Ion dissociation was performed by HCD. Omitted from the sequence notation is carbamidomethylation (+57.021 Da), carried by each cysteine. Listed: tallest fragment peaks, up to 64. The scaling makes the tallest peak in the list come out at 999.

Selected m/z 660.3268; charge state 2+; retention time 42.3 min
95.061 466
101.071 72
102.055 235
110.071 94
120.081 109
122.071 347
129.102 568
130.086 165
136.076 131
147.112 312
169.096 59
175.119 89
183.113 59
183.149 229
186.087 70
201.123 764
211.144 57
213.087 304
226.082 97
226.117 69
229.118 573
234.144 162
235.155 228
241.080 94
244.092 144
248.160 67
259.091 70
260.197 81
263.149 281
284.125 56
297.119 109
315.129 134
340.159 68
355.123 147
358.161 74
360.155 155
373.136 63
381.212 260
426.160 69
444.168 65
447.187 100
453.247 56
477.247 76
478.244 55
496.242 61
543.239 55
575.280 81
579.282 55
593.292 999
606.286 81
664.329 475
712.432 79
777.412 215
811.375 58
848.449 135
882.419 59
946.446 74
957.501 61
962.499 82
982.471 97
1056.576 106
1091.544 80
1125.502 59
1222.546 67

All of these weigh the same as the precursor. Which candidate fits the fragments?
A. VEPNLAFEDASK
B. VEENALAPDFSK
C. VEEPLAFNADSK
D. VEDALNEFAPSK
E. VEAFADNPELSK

Answer: B
b and y ions matched in the spectrum: 4 for A, 13 for B, 6 for C, 5 for D and 4 for E.

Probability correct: 99%
Peak identities: 102.055: immonium E, 120.081: immonium F, 129.102: y1-H2O, 130.086: y1-NH3, 147.112: y1, 169.096: internal AP, 186.087: internal NA, 201.123: a2, 213.087: internal PD, 226.082: internal EN-H2O, 229.118: b2, 234.144: y2, 241.080: internal EE-H2O, 244.092: internal EN, 259.091: internal EE, 284.125: internal APD, 297.119: internal ENA-H2O, 315.129: internal ENA, 355.123: internal EEN-H2O, 358.161: b3, 360.155: internal PDF, 373.136: internal EEN, 381.212: y3, 444.168: internal EENA, 447.187: internal PDFS, 496.242: y4, 543.239: b5, 575.280: y5-H2O, 593.292: y5, 664.329: y6, 777.412: y7, 848.449: y8, 962.499: y9, 1091.544: y10